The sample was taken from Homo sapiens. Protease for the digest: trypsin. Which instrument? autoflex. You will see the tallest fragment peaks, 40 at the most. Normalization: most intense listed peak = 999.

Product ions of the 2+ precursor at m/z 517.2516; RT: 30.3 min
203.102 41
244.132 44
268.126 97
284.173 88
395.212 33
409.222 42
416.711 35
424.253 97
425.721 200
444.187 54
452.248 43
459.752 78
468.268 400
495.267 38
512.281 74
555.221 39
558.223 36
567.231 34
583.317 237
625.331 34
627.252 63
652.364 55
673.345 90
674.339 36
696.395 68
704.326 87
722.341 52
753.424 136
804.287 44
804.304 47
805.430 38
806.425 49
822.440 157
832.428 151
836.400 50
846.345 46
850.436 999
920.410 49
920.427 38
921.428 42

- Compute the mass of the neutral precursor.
  The m/z less the proton mass (1.00728), all multiplied by 2, is 1032.489 Da.

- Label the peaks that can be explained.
  * 284.17 = y2
* 512.28 = y4
* 583.32 = y5
* 696.40 = y6
* 753.42 = y7
* 920.43 = y8
* 822.44 = y8-H3PO4
* 424.25 = b5-H3PO4
* 652.36 = b7-H3PO4
* 395.21 = b8-H3PO4++
* 468.27 = parent-H3PO4++
* 921.43 = y8 isotope

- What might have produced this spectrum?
  LS(+79.97)GLALDHK
Probability: 0.99

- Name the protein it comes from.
  Large neutral amino acids transporter small subunit 3 (SLC43A1, O75387), residues 236 to 244.

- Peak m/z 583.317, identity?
  It is y5 at m/z 583.317: the last 5 residues (ALDHK), charge 1+.

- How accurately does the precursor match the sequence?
  The error is -11.5 ppm relative to the theoretical m/z of 517.2575.